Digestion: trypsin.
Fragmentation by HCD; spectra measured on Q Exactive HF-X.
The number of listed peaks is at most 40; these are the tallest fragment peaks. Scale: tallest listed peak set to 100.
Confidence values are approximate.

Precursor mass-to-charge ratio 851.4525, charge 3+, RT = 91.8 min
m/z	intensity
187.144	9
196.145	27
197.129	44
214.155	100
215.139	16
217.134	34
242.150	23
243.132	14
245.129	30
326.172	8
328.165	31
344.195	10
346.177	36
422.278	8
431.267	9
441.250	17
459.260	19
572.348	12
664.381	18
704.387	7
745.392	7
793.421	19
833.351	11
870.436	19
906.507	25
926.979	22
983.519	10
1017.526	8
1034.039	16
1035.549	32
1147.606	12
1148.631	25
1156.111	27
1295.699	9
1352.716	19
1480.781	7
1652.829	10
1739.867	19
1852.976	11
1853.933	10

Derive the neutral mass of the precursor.
Mass (neutral) 2551.336 Da, computed as (m/z − 1.00728) × 3.

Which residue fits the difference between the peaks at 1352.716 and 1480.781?
The observed gap, 128.065, agrees with the residue mass of glutamine (Q), 128.059.

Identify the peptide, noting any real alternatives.
QIPFTILSGDQGFLELENQFKK 99%

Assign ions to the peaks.
- 187.144: internal TI-CO
- 197.129: internal TI-H2O
- 214.155: a2
- 215.139: internal TI
- 217.134: internal PF-CO
- 242.150: b2
- 243.132: internal LE
- 245.129: internal PF
- 328.165: internal PFT-H2O
- 346.177: internal PFT
- 422.278: y3
- 459.260: internal IPFT
- 572.348: internal PFTIL
- 664.381: y5
- 793.421: y6
- 870.436: y15²⁺
- 906.507: y7
- 926.979: y16²⁺
- 983.519: y17²⁺
- 1034.039: y18²⁺
- 1035.549: y8
- 1148.631: y9
- 1156.111: y20²⁺
- 1295.699: y10
- 1352.716: y11
- 1480.781: y12
- 1652.829: y14
- 1739.867: y15

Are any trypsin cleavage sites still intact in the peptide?
The sequence shows 1: after K21.

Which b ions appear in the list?
b2.

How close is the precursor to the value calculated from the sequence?
The m/z calculates to 851.4514, so the error is +1.3 ppm.